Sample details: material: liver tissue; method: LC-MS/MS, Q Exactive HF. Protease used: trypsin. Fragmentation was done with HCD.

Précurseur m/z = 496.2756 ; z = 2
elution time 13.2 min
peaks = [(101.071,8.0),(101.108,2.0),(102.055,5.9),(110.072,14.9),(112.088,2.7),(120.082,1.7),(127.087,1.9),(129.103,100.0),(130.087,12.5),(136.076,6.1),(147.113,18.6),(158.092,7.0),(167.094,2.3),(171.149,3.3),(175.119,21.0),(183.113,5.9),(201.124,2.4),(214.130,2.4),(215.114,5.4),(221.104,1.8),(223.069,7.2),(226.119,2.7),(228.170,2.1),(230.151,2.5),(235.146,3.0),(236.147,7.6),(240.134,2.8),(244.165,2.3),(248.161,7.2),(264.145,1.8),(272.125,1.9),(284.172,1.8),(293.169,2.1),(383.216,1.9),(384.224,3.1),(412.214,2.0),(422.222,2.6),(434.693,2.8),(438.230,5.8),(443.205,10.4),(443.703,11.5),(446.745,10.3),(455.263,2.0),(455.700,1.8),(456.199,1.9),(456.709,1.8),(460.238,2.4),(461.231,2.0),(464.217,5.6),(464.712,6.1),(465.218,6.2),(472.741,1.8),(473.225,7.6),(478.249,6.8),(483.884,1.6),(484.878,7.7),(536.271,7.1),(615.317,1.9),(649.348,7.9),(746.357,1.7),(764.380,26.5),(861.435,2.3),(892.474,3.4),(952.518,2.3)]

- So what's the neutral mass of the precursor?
  Mass (neutral) 990.537 Da, computed as (m/z − 1.00728) × 2.

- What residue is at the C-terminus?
  Lysine [K].

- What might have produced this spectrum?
  #1 VKDINSSTK	0.99

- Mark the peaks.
  101.108 K immonium; 129.103 y1-H2O; 130.087 y1-NH3; 147.113 y1; 228.170 b2; 230.151 y2-H2O; 248.161 y2; 422.222 y4; 438.230 y8-NH3 2+; 446.745 y8 2+; 536.271 y5; 649.348 y6; 746.357 y7-H2O; 764.380 y7; 892.474 y8

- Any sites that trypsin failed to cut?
  1 altogether: after K2.

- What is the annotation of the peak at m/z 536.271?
  m/z 536.271 is assigned as y5, that is, the last 5 residues (NSSTK), charge 1+.